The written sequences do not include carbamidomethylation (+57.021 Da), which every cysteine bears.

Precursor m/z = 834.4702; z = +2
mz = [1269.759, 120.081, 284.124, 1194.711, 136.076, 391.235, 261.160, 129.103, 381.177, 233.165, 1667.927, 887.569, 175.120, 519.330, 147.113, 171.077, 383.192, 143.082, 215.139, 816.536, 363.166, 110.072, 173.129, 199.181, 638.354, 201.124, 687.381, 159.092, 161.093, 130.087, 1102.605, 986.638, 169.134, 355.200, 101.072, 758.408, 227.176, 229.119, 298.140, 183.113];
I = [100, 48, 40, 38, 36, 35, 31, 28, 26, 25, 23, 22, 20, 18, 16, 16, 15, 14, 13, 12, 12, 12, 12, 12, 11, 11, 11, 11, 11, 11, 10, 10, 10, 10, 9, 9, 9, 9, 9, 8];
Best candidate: (-17.03)-QVSTPADVAALLKPFK [0.99]
Modified residues: cyclisation to pyroglutamate on the N-terminus | Molecular formula: C78H126N18O22 | Theoretical neutral mass: 1666.9294 Da | Share of listed intensity explained: 56% | Backbone bonds with an ion: 8 of 15 | Organism: Trypanosoma brucei | Observed mass: 1666.926 Da | Order not shown by the fragments: Q1-S3, P5-D7, A10-L12, P14-F15
Peak labels: y12 = 1269.76, Imm-F = 120.08, PAD internal = 284.12, y3 = 391.24, y1-H2O = 129.10, b4-H2O = 381.18, y8 = 887.57, y4 = 519.33, y1 = 147.11, PADV internal = 383.19, AA internal = 143.08, y7 = 816.54, LL-CO internal = 199.18, y1-NH3 = 130.09, y9 = 986.64, Imm-Q = 101.07, LL internal = 227.18, b3 = 298.14, a2 = 183.11

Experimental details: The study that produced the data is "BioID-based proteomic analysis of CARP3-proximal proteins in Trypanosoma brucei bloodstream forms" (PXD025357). Species sampled: Trypanosoma brucei. Experimental condition: material: cells; time: bloodstream form. Digestion: trypsin. Recorded on Q Exactive. Charge deconvolution was applied to those fragments whose charge was readable.